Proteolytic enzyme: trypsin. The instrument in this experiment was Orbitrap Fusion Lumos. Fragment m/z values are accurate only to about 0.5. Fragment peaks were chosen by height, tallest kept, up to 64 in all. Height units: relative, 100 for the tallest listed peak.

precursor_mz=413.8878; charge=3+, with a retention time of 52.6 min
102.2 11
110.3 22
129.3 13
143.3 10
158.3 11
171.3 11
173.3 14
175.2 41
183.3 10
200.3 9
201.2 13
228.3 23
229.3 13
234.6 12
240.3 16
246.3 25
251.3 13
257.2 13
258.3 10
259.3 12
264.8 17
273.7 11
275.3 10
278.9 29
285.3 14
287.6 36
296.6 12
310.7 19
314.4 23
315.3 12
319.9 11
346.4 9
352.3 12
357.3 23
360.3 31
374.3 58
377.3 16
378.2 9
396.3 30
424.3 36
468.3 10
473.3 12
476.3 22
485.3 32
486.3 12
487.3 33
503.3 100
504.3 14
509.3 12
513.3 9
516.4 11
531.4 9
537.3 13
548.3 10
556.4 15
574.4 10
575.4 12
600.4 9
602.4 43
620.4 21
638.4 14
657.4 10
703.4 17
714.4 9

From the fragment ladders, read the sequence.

With a charge of 3+, the precursor at m/z 413.8878 amounts to 1238.642 Da as a neutral molecule.

y-ion series, C-terminus onward, starting at 19.018 (water plus a proton):
y1 175.2: +156.2 = R
y2 246.3: +71.1 = A
y3 374.3: +128.0 = K/Q
y4 503.3: +129.0 = E
y5 602.4: +99.1 = V
y6 703.4: +101.0 = T
MH+ exceeds the last y ion by 536.2, corresponding to residues not identified by this step

b series, N-terminal end first, starting from the mass of a proton (1.007):
b? 424.3: +423.3 = residues not identified by this step
b? 537.3: +113.0 = L/I
b? 638.4: +101.1 = T

Combined: <423.3>LTVE(K/Q)AR. These steps give only the mass of each gap. Leu and Ile weigh the same, so both are written L.

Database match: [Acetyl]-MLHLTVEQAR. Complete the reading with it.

Gap 423.3 -> [Acetyl]-MLH (423.194)
The whole peptide comes to 1238.644 Da, against 1238.642 measured.

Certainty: 0.99
Identified fragments: 503.3 = y4+; 374.3 = y3+; 602.4 = y5+; 175.2 = y1+; 424.3 = b3+; 485.3 = y4-H2O+; 360.3 = b6-H2O++; 396.3 = a3+; 246.3 = y2+; 110.3 = immonium H; 703.4 = y6+; 638.4 = b5+; 504.3 = y4+ isotope; 537.3 = b4+; 259.3 = a2+; 352.3 = y6++; 319.9 = b5++